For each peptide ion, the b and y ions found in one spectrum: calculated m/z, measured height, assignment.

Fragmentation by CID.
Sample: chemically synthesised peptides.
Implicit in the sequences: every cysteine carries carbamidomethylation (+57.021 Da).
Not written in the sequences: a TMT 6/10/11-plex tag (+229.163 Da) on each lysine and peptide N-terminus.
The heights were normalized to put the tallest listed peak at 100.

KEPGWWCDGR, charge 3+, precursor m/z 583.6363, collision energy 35
232.140 15 y2
294.218 1 b1(2+)
358.739 9 b2(2+)
435.776 2 b4(2+)
507.198 1 y4
528.816 7 b5(2+)
621.855 3 b6(2+)
693.277 2 y5
701.871 2 b7(2+)
716.471 4 b2
759.384 100 b8(2+)
787.895 4 b9(2+)
1033.431 6 y8

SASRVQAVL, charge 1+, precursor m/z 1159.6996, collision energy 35
388.239 5 b2
475.271 8 b3
631.372 29 b4
685.436 19 y6
730.441 14 b5
772.468 9 y7
843.505 12 y8
858.500 15 b6
929.537 36 b7
1028.605 100 b8

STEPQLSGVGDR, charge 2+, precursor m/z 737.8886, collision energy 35
317.202 10 b1
347.167 2 y3
418.250 13 b2
446.236 2 y4
503.257 12 y5
529.267 7 y10(2+)
547.292 65 b3
590.289 10 y6
644.345 3 b4
703.373 7 y7
772.404 22 b5
831.432 2 y8
885.488 15 b6
928.485 100 y9
972.520 10 b7
1029.541 9 b8
1057.527 9 y10
1128.610 11 b9
1158.575 14 y11
1185.631 2 b10
1300.658 32 b11

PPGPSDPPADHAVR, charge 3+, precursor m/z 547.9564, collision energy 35
383.204 4 y7(2+)
431.730 100 y8(2+)
481.297 2 b3
482.283 2 y4
532.760 1 y10(2+)
765.400 3 y7
780.409 34 b6

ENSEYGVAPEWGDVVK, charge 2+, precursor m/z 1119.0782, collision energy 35
359.213 3 b1
376.276 20 y1
473.256 2 b2
475.344 7 y2
560.288 2 b3
574.413 20 y3
579.821 3 y8(2+)
615.340 2 y9(2+)
689.440 20 y4
693.385 2 y11(2+)
746.461 9 y5
774.917 3 y12(2+)
852.394 9 b5
882.954 1 y14(2+)
909.415 20 b6
932.540 20 y6
1008.484 42 b7
1061.583 11 y7
1079.521 100 b8
1158.636 55 y8
1176.573 1 b9
1229.673 44 y9
1305.616 15 b10
1328.741 3 y10
1385.763 13 y11
1491.695 5 b11
1548.826 10 y12
1663.744 8 b13
1762.812 4 b14
1861.881 9 b15
1878.943 4 y15

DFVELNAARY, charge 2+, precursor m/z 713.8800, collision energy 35
338.182 3 y2
345.197 68 b1
409.219 5 y3
480.257 12 y4
492.266 53 b2
591.334 71 b3
594.299 18 y5
623.343 83 b9(2+)
707.383 63 y6
720.377 100 b4
833.461 44 b5
836.426 50 y7
935.495 39 y8
947.504 42 b6
1018.541 32 b7
1082.563 80 y9
1089.578 29 b8

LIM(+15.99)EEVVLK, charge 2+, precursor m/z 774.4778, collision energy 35
343.254 100 b1
376.276 100 y1
456.338 100 b2
489.360 100 y2
588.428 100 y3
687.497 50 y4
816.539 50 y5
861.459 50 b5
960.527 50 b6
1059.596 100 b7
1092.617 50 y7
1172.680 50 b8
1205.701 50 y8

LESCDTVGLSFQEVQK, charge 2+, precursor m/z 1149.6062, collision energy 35
343.254 3 b1
376.276 10 y1
472.297 16 b2
504.334 17 y2
559.329 6 b3
603.403 17 y3
604.348 6 y8(2+)
719.360 5 b4
732.445 12 y4
732.917 6 y11(2+)
834.386 100 b5
860.504 11 y5
935.434 25 b6
1007.572 22 y6
1034.503 37 b7
1091.524 26 b8
1094.604 40 y7
1204.608 31 b9
1207.688 10 y8
1264.710 52 y9
1291.640 11 b10
1363.778 10 y10
1438.708 4 b11
1464.826 46 y11
1566.767 7 b12
1579.853 6 y12
1695.810 10 b13
1739.884 2 y13
1794.878 8 b14
1826.916 7 y14
1922.937 7 b15
1955.958 4 y15

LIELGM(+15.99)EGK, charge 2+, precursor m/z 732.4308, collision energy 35
343.254 51 b1
376.276 9 y1
433.297 64 y2
456.338 48 b2
561.307 2 y8(2+)
562.340 20 y3
585.381 100 b3
698.465 65 b4
709.375 10 y4
755.486 23 b5
766.397 40 y5
879.481 45 y6
902.522 10 b6
1008.523 41 y7
1031.564 37 b7
1088.586 5 b8
1121.607 40 y8